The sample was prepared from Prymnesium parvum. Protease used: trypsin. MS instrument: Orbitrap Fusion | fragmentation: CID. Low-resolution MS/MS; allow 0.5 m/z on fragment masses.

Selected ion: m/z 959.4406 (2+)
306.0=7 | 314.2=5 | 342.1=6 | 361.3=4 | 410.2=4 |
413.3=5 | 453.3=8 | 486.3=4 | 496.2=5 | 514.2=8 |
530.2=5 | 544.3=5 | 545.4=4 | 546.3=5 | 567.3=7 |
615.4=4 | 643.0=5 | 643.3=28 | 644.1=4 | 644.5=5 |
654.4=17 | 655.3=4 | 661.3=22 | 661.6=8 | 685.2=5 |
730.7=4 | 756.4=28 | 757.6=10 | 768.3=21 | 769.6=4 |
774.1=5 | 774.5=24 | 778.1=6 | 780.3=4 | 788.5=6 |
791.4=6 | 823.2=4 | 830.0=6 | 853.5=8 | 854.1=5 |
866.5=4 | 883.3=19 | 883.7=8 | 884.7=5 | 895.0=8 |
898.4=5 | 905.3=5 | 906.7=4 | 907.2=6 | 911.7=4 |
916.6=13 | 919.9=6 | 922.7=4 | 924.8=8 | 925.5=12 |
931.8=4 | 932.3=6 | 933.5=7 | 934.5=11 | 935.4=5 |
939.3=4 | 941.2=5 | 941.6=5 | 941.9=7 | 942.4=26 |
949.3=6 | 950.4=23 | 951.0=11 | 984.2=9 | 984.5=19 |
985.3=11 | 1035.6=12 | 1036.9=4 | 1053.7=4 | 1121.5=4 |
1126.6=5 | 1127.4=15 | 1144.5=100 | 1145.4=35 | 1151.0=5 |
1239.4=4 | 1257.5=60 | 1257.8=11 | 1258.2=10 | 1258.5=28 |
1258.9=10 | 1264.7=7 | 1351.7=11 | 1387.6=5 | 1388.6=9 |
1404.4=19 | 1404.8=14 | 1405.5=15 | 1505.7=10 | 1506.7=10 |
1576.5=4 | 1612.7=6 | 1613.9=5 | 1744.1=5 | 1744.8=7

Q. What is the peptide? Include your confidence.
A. VLEATFIC(cam)TDNSNFMR 99%

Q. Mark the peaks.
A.
  453.3 y3
  567.3 y4
  654.4 y5
  768.3 y6
  883.3 y7
  984.5 y8
  1144.5 y9
  1257.5 y10
  1404.4 y11
  1505.7 y12
  853.5 y14 2+
  413.3 b4
  514.2 b5
  661.3 b6
  774.5 b7
  934.5 b8
  1035.6 b9
  1264.7 b11
  1351.7 b12
  1612.7 b14
  1126.6 y9-H2O
  1127.4 y9-NH3
  1387.6 y11-NH3
  496.2 b5-H2O
  643.3 b6-H2O
  756.4 b7-H2O
  916.6 b8-H2O
  314.2 a3
  486.3 a5
  950.4 precursor-H2O 2+
  655.3 y5 iso1
  757.6 b7-H2O iso1
  935.4 b8 iso1
  985.3 y8 iso1
  1145.4 y9 iso1
  1506.7 y12 iso1
  1613.9 b14 iso1

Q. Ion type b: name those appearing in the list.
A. b4, b5, b6, b7, b8, b9, b11, b12 and b14.

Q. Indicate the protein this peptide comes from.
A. 26S proteasome regulatory subunit RPN10 (AB1Y20_019070, A0AB34JU37), residues 2 to 17.